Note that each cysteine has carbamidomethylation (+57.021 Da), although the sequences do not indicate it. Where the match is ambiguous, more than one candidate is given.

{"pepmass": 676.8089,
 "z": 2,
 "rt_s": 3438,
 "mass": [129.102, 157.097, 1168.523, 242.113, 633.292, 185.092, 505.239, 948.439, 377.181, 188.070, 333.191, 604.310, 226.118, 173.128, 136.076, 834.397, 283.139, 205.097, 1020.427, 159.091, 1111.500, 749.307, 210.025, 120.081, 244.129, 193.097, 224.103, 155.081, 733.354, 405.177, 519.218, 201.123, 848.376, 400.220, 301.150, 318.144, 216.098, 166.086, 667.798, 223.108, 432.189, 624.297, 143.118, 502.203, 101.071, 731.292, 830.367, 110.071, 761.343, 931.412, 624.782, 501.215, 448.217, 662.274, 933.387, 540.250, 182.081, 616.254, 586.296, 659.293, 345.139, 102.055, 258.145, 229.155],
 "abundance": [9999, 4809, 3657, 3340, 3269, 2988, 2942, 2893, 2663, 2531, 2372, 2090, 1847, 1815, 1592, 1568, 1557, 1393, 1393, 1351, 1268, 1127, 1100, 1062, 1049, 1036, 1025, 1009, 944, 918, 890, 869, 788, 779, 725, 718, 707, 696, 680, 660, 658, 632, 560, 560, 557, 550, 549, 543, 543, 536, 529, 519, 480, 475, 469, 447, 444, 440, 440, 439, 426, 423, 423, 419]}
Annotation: 205.10 (y1); 333.19 (y2); 448.22 (y3); 505.24 (y4); 604.31 (y5); 733.35 (y6); 834.40 (y7); 948.44 (y8); 1111.50 (y9); 1168.52 (y10); 633.29 (y11++); 185.09 (b2); 242.11 (b3); 405.18 (b4); 519.22 (b5); 749.31 (b7); 848.38 (b8); 1020.43 (b10); 586.30 (y5-H2O); 931.41 (y8-NH3); 624.78 (y11-NH3++); 224.10 (b3-H2O); 731.29 (b7-H2O); 830.37 (b8-H2O); 157.10 (a2); 377.18 (a4); 667.80 (p-H2O++); 155.08 (int(PG)); 216.10 (int(NT)); 244.13 (int(DK)); 301.15 (int(GDK)); 318.14 (int(PGY)); 345.14 (int(NTE)); 400.22 (int(VGDK)); 432.19 (int(PGYN)); 662.27 (int(PGYNTE)); 102.06 (immonium E); 136.08 (immonium Y); 159.09 (immonium W)
Likeliest peptide: SPGYNTEVGDKW (0.99)
Formula: C60H85N15O21
Calculated mass: 1351.6044 Da
Precursor error: -0.9 ppm
Backbone bonds with an ion: 11 of 11
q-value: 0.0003
Neutral mass: 1351.603 Da

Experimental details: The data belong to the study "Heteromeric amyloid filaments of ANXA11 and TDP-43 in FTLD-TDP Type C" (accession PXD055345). Material from Homo sapiens was analysed. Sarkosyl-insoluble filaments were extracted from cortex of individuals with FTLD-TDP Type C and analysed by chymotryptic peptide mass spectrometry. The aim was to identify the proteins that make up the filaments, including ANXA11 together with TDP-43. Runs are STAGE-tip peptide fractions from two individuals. Recorded for this sample: material: prefrontal cortex, sarkosyl-insoluble filament extract; clinical group: FTLD-TDP type C; extract: sarkosyl-insoluble, chymotrypsin digest; fraction: 1. The protease here was chymotrypsin. The mass spectrometer used was Q Exactive Plus, with HCD as the fragmentation method.